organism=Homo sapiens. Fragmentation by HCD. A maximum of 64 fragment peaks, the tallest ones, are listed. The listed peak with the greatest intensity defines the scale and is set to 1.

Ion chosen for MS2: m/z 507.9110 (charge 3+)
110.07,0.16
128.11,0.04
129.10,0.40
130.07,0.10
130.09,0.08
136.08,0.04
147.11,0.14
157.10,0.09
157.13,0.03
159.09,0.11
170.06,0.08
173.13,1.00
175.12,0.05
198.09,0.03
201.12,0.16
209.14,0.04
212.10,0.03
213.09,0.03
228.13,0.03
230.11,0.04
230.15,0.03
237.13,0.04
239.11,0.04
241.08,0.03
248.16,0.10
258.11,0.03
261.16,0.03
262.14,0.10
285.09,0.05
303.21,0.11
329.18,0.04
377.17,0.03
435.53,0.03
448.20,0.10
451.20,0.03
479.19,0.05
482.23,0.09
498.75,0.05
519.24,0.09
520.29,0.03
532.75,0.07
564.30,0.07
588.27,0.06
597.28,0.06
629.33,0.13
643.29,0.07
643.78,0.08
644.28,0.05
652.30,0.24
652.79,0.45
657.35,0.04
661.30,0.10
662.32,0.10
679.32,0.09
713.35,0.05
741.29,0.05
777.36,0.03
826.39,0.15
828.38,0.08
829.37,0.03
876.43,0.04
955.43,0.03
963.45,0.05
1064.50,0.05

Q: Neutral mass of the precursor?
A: It is 1520.711 Da, since (m/z − 1.00728) × 3 gives that value.

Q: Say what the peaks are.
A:
ion	m/z
y1+	147.11
y2+	248.16
y5+	564.30
y6+	679.32
y7+	826.39
y8+	963.45
y8++	482.23
y9+	1064.50
y9++	532.75
y10++	597.28
y11++	661.30
b2+	201.12
b3+	329.18
y1-H2O+	129.10
y1-NH3+	130.09
y2-H2O+	230.15
y10-H2O++	588.27
y11-H2O++	652.30
y11-NH3++	652.79
a2+	173.13
int. TQ-H2O	212.10
int. TQ	230.11
int. TH	239.11
int. QE	258.11
imm H	110.07

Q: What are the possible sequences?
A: SLQETHFDSTQTK
Estimated confidence: 99%